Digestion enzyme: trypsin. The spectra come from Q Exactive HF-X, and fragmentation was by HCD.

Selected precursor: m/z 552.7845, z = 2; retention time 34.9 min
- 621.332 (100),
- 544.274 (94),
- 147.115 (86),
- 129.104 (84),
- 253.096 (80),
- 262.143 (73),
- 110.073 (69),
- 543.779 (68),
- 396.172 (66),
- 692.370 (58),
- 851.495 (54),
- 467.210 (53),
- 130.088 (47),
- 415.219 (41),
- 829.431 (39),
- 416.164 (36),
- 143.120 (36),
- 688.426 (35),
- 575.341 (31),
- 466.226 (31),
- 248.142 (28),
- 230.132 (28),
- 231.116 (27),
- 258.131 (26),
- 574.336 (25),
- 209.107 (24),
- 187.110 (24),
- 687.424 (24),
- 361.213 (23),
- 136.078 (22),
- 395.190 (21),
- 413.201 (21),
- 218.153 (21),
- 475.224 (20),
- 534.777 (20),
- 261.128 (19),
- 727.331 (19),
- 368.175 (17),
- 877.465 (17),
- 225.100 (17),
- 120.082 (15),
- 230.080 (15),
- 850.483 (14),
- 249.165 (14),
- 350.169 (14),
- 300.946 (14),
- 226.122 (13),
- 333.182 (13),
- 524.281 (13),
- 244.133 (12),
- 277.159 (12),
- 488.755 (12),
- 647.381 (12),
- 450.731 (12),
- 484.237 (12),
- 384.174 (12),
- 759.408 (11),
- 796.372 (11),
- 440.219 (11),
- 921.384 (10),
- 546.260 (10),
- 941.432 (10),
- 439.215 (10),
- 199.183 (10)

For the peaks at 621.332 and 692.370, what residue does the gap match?
gap=71.038; residue=alanine (A); residue mass=71.037

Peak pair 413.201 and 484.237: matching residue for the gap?
The observed gap, 71.036, agrees with the residue mass of alanine (A), 71.037.

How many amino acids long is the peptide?
Residue count: 9.

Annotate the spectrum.
| m/z | ion |
|---|---|
| 147.115 | y(1) +K |
| 262.143 | y(2) +D |
| 361.213 | y(3) +V |
| 524.281 | y(4) +Y |
| 621.332 | y(5) +P |
| 692.370 | y(6) +A |
| 829.431 | y(7) +H |
| 415.219 | y(7)^2 |
| 488.755 | y(8)^2 +F |
| 413.201 | b(3) +QFH |
| 484.237 | b(4) +A |
| 129.104 | y(1)-H2O |
| 130.088 | y(1)-NH3 |
| 244.133 | y(2)-H2O |
| 395.190 | b(3)-H2O |
| 396.172 | b(3)-NH3 |
| 466.226 | b(4)-H2O |
| 467.210 | b(4)-NH3 |
| 727.331 | b(6)-NH3 |
| 941.432 | b(8)-NH3 |
| 248.142 | a(2) |
| 543.779 | p-H2O^2 |
| 544.274 | p-NH3^2 |
| 209.107 | int. HA |
| 261.128 | int. PY |
| 475.224 | int. PYVD |
| 110.073 | immonium H |
| 120.082 | immonium F |
| 136.078 | immonium Y |

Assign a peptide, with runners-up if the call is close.
1. QFHAPYVDK (confidence 99%)
Further peaks fit a co-eluting peptide: DHYIGATIGR (2+, m/z 551.79): b(2) 253.096, b(3) 416.164, y(6) 574.336, y(7) 687.424, y(8) 850.483